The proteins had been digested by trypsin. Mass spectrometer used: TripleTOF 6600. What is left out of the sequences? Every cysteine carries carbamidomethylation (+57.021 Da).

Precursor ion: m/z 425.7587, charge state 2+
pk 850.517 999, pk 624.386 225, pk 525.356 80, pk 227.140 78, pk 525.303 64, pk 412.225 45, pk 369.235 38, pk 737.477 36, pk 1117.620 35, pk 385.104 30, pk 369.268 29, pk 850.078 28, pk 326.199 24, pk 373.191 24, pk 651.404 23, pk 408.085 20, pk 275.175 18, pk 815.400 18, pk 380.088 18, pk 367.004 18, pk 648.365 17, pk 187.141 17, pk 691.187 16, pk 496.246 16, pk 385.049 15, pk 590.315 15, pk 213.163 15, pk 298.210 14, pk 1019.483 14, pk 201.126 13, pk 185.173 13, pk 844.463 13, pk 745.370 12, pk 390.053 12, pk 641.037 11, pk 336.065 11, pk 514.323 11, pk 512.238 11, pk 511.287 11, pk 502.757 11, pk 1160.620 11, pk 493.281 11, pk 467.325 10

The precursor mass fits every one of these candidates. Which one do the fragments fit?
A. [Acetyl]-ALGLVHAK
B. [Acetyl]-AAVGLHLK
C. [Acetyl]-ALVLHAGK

Answer C: [Acetyl]-ALVLHAGK. Number of matched b and y ions: 4 for A, 2 for B and 6 for C.

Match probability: 95%
What each peak is:
850.517  precursor
624.386  y6
227.140  b2
412.225  y4
369.235  y7^2
737.477  y7
275.175  y3
298.210  a3